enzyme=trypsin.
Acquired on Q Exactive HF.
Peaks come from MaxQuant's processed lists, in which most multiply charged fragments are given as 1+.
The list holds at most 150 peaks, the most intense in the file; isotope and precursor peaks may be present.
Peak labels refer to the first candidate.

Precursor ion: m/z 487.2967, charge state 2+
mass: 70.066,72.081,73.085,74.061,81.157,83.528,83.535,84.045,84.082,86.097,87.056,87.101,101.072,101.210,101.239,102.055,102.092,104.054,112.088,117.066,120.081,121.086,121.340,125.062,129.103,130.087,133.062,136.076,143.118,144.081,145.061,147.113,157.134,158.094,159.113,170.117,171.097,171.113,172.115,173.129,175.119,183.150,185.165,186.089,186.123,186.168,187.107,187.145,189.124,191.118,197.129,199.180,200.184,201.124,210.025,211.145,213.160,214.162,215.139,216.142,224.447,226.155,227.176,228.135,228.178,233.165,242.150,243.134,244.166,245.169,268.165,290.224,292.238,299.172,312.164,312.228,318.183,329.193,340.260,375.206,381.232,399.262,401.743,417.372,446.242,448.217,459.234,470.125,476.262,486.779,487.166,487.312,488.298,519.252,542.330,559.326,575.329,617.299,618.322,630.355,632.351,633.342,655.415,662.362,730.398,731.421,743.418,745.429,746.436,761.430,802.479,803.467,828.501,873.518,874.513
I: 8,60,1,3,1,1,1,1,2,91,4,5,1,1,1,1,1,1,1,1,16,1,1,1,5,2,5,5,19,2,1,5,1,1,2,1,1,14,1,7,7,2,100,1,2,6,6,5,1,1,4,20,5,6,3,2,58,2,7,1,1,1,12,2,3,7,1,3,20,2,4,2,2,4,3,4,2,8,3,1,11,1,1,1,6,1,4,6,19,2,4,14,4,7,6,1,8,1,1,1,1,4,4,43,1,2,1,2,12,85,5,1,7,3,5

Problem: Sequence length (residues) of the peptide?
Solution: 9 residues in total.

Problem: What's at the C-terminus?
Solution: Arginine, R.

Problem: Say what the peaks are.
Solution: 70.07 = imm(P) | 72.08 = imm(V) | 73.09 = imm(V) isotope | 86.10 = imm(L/I) | 87.10 = imm(L/I) isotope | 112.09 = imm(R-NH3) | 120.08 = imm(F) | 121.09 = imm(F) isotope | 158.09 = y1-NH3+ | 159.11 = internal VS-CO | 175.12 = y1+ | 185.17 = a2+ | 186.17 = a2+ isotope | 187.11 = internal VS | 213.16 = b2+ | 214.16 = b2+ isotope | 312.16 = y3-NH3+ | 312.23 = b3+ | 329.19 = y3+ | 399.26 = b4+ | 459.23 = y4-NH3+ | 476.26 = y4+ | 575.33 = y5+ | 662.36 = y6+ | 743.42 = y7-H2O+ | 761.43 = y7+ | 874.51 = y8+

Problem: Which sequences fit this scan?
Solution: VIVSVFGPR 99%